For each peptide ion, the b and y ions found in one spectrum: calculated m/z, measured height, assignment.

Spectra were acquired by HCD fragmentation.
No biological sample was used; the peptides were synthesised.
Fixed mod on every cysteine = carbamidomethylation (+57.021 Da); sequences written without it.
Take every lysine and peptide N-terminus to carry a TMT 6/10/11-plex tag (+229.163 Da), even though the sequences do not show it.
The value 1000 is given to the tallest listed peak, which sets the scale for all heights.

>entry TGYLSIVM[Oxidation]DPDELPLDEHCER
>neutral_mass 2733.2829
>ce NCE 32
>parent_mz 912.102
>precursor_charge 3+
# ProductMz	I	Ion
175.119	90	y1
304.162	20	y2
331.218	30	b1
388.239	20	b2
423.164	20	y6(2+)
464.192	60	y3
479.706	30	y7(2+)
528.232	290	y8(2+)
551.303	100	b3
584.774	40	y9(2+)
601.251	120	y4
649.296	10	y10(2+)
664.387	190	b4
730.294	210	y5
751.419	340	b5
755.336	120	y12(2+)
845.321	120	y6
864.503	390	b6
958.405	70	y7
963.571	310	b7
1055.458	1000	y8
1110.607	110	b8
1168.542	110	y9
1225.634	230	b9
1297.584	60	y10
1412.611	40	y11
1509.664	180	y12
1566.756	40	b12
1624.691	40	y13

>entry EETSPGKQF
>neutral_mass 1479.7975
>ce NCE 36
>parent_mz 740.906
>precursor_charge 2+
# ProductMz	I	Ion
359.213	340	b1
403.242	20	y5(2+)
488.255	430	b2
589.303	360	b3
594.337	360	b7(2+)
651.403	100	y3
658.367	350	b8(2+)
676.335	620	b4
708.424	90	y4
773.388	20	b5
805.477	1000	y5
830.409	80	b6
892.509	290	y6
993.557	240	y7
1122.599	200	y8
1187.667	10	b7

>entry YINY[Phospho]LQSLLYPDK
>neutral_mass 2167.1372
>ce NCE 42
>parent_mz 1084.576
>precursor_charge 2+
# ProductMz	I	Ion
376.276	1000	y1
393.234	950	b1
491.303	90	y2
506.318	410	b2
588.355	1000	y3
620.361	620	b3
751.419	300	y4
863.390	380	b4
976.474	190	b5
1064.619	40	y7
1104.533	130	b6
1191.565	60	b7
1304.649	30	b8

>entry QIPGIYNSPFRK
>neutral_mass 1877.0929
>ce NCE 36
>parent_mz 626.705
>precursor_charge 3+
# ProductMz	I	Ion
358.229	390	b1
376.276	110	y1
388.753	20	y4(2+)
432.269	20	y5(2+)
471.313	280	b2
489.290	10	y6(2+)
570.822	30	y7(2+)
625.387	100	b4
627.364	1000	y8(2+)
655.875	30	y9(2+)
704.401	770	y10(2+)
738.471	160	b5
751.919	30	b11(2+)
760.943	360	y11(2+)
776.498	30	y4
901.534	50	b6
977.573	20	y6
1015.577	30	b7
1102.609	30	b8
1140.636	40	y7
1310.742	20	y9
1407.795	130	y10

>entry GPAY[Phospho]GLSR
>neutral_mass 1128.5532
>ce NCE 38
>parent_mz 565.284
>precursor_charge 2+
# ProductMz	I	Ion
175.119	1000	y1
262.151	340	y2
287.192	570	b1
375.235	60	y3
384.244	30	b2
422.192	80	y7(2+)
432.257	90	y4
455.282	330	b3
698.311	210	b4
746.323	50	y6
755.333	550	b5
843.376	320	y7
868.417	330	b6

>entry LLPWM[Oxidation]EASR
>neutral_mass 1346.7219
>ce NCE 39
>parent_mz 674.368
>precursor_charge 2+
# ProductMz	I	Ion
175.119	270	y1
262.151	40	y2
333.188	260	y3
343.254	1000	b1
446.703	20	y7(2+)
456.338	840	b2
462.231	60	y4
553.391	30	b3
739.470	90	b4
892.398	50	y7
1005.482	20	y8

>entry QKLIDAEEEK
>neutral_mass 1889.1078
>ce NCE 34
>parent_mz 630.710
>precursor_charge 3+
# ProductMz	I	Ion
358.247	110	b2(2+)
376.276	250	y1
414.789	220	b3(2+)
471.331	280	b4(2+)
505.318	160	y2
528.845	1000	b5(2+)
564.363	130	b6(2+)
628.884	190	b7(2+)
634.361	130	y3
693.406	140	b8(2+)
757.927	80	b9(2+)
763.404	90	y4
766.950	130	y9(2+)
834.441	380	y5
949.468	180	y6
1062.552	30	y7

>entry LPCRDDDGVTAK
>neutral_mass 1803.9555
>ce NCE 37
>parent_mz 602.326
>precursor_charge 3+
# ProductMz	I	Ion
274.684	10	y3(2+)
343.254	440	b1
376.276	260	y1
378.723	50	b4(2+)
436.237	150	b5(2+)
440.307	20	b2
447.313	270	y2
493.750	500	b6(2+)
548.361	530	y3
551.263	1000	b7(2+)
579.774	90	b8(2+)
600.338	80	b3
603.320	20	y9(2+)
629.308	70	b9(2+)
647.429	60	y4
679.832	60	b10(2+)
683.335	10	y10(2+)
704.450	630	y5
715.351	50	b11(2+)
731.862	580	y11(2+)
819.477	210	y6
871.466	20	b5
934.504	50	y7
986.493	30	b6
1049.531	40	y8
1101.520	60	b7
1158.541	20	b8
1257.609	20	b9
1429.694	10	b11

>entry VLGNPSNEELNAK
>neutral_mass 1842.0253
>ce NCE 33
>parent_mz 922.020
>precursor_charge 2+
# ProductMz	I	Ion
329.239	870	b1
376.276	420	y1
442.323	520	b2
447.313	310	y2
499.344	330	b3
561.356	360	y3
613.387	1000	b4
615.830	90	y9(2+)
674.440	270	y4
710.440	40	b5
757.904	50	y12(2+)
797.472	80	b6
803.482	170	y5
911.515	90	b7
932.525	100	y6
1040.557	120	b8
1046.568	100	y7
1133.600	60	y8
1169.600	160	b9
1230.653	660	y9
1282.684	80	b10
1344.696	70	y10
1396.727	90	b11
1401.717	200	y11
1467.764	50	b12
1514.801	150	y12

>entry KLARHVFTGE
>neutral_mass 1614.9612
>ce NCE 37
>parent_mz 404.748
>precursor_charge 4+
# ProductMz	I	Ion
148.060	829	y1
205.082	293	y2
294.218	146	b1(2+)
309.888	232	b4(3+)
350.760	73	b2(2+)
355.575	1000	b5(3+)
386.278	122	b3(2+)
388.597	915	b6(3+)
437.620	683	b7(3+)
464.329	854	b4(2+)
471.303	207	b8(3+)
490.310	281	b9(3+)
532.858	329	b5(2+)
582.393	293	b6(2+)
587.428	24	b1
655.927	85	b7(2+)
771.549	12	b3
927.650	12	b4